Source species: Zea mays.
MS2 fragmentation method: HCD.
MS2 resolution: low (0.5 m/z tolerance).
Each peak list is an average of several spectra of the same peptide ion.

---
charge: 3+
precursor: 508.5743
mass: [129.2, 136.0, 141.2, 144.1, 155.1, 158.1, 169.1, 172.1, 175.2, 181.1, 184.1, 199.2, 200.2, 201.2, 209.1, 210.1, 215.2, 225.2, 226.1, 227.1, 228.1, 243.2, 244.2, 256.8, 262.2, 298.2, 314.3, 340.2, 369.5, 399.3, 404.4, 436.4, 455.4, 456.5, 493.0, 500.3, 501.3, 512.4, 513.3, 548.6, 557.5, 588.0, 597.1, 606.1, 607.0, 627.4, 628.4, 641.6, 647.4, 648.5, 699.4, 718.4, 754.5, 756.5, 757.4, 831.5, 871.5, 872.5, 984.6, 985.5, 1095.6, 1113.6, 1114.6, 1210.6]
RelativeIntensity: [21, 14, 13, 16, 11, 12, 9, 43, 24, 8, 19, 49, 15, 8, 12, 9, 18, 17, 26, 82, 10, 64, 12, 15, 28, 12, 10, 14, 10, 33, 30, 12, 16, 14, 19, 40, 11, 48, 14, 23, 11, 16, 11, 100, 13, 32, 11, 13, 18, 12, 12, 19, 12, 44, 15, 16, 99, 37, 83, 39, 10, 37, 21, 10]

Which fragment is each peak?
- 175.2: y1+
- 262.2: y2+
- 399.3: y3+
- 512.4: y4+
- 256.8: y4++
- 627.4: y5+
- 756.5: y6+
- 871.5: y7+
- 436.4: y7++
- 984.6: y8+
- 493.0: y8++
- 1113.6: y9+
- 557.5: y9++
- 1210.6: y10+
- 606.1: y10++
- 641.6: y11++
- 172.1: b2+
- 243.2: b3+
- 1095.6: y9-H2O+
- 155.1: b2-NH3+
- 225.2: b3-H2O+
- 226.1: b3-NH3+
- 144.1: a2+
- 215.2: a3+
- 314.3: b4+ or y5++
- 513.3: y4+ M+1
- 628.4: y5+ M+1
- 757.4: y6+ M+1
- 872.5: y7+ M+1
- 985.5: y8+ M+1
- 1114.6: y9+ M+1

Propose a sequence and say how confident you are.
NGAAPEIDEDLHSR
P(correct): 99%

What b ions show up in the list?
b2 and b3.

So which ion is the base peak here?
The peak at m/z 606.1 is y10++: the last 10 residues (PEIDEDLHSR), charge 2+.